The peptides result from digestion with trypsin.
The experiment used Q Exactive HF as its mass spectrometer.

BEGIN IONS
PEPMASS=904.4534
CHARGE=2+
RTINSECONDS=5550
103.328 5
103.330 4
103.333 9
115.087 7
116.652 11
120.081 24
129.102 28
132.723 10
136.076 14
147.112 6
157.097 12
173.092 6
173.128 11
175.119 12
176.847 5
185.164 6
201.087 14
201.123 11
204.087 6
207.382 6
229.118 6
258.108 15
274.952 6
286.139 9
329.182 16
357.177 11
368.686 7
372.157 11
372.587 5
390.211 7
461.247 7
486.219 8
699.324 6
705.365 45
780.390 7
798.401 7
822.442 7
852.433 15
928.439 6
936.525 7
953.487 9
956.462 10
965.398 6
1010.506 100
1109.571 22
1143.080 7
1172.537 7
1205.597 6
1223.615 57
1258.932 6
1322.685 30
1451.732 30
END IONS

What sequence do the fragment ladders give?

A neutral mass of 1806.892 Da follows from the precursor at m/z 904.4534 with charge 2+.

y ladder, starting at 19.018 for water plus a proton, read from the C-terminus:
y1 175.119: +156.101 = R
y? 390.211: +215.092 = tentatively N + T, or Q + S, order unknown
y? 461.247: +71.036 = A
y? 705.365: +244.118 = tentatively F + P, or L/I + M, order unknown
y? 852.433: +147.068 = F
y? 953.487: +101.054 = T
y? 1010.506: +57.019 = G
y? 1109.571: +99.065 = V
y? 1223.615: +114.044 = N
y? 1322.685: +99.070 = V
y? 1451.732: +129.047 = E
Spacing between the final y ion and MH+: 356.17 = an unresolved gap

Series: b; read from: N-terminus; start: a proton (1.007):
b2 201.087: +200.080 = tentatively A + E, order unknown
b3 258.108: +57.021 = G
b4 357.177: +99.069 = V
b5 486.219: +129.042 = E
b7 699.324: +213.105 = tentatively G + R, or N + V, order unknown
b8 798.401: +99.077 = V
b10 956.462: +158.061 = tentatively A + S, or G + T, order unknown

What the steps support is [200.080 Da]GVEVNVGTF[244.118 Da]A[215.092 Da]R; they leave the rest open.

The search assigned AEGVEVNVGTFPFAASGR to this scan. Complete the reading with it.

200.080 Da is AE, whose residues add up to 200.080.
244.118 Da is PF, whose residues add up to 244.121.
215.092 Da is ASG, whose residues add up to 215.091.
Peptide mass: 1806.890 Da (calculated).

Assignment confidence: high
Annotated peaks: 175.119 -> y1, 390.211 -> y4, 461.247 -> y5, 705.365 -> y7, 852.433 -> y8, 953.487 -> y9, 1010.506 -> y10, 1109.571 -> y11, 1223.615 -> y12, 1322.685 -> y13, 1451.732 -> y14, 201.087 -> b2, 258.108 -> b3, 357.177 -> b4, 486.219 -> b5, 699.324 -> b7, 798.401 -> b8, 956.462 -> b10, 1205.597 -> y12-H2O, 780.390 -> b8-H2O, 173.092 -> a2, 329.182 -> a4, 129.102 -> internal GV-CO, 157.097 -> internal GV, 201.123 -> internal VE-CO, 229.118 -> internal VE, 286.139 -> internal EGV, 120.081 -> imm F